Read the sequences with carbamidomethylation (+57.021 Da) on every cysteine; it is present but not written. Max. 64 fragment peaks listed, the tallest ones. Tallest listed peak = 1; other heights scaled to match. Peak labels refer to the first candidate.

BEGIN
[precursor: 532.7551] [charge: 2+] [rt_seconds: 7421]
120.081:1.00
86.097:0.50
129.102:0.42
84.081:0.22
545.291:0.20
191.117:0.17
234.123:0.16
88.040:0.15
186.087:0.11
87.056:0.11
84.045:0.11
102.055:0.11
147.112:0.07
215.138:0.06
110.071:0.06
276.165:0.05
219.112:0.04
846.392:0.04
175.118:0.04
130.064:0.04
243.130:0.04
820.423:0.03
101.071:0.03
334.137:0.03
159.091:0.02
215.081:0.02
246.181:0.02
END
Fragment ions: 84.081 -> imm. K-NH3 | 88.040 -> imm. D | 120.081 -> imm. F | 129.102 -> y1-H2O | 147.112 -> y1 | 159.091 -> imm. W | 191.117 -> a2 | 219.112 -> b2 | 246.181 -> y2 | 334.137 -> b3 | 545.291 -> y5 | 846.392 -> y7
Match: FADWPSDVK
Confidence: confident, 99%
Modified residues: none
Formula: C50H69N11O15
Monoisotopic mass: 1063.4975 Da
Error: -1.7 ppm
Explained intensity: 62%
Bonds covered: 5 of 8
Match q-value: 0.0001
Neutral mass: 1063.496 Da

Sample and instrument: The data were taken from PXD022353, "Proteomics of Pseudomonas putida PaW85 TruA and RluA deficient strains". Derived from Pseudomonas putida KT2440. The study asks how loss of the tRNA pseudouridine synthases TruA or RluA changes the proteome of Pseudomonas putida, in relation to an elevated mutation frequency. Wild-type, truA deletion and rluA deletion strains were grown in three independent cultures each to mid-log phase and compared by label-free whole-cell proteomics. Sample details: strain: PaW85 (KT2440 isogenic); material: whole cells; genotype: rluA deletion; medium: M9 glucose + casamino acids; time: mid-log phase. Protein cleavage by trypsin. Data acquired on LTQ Orbitrap XL.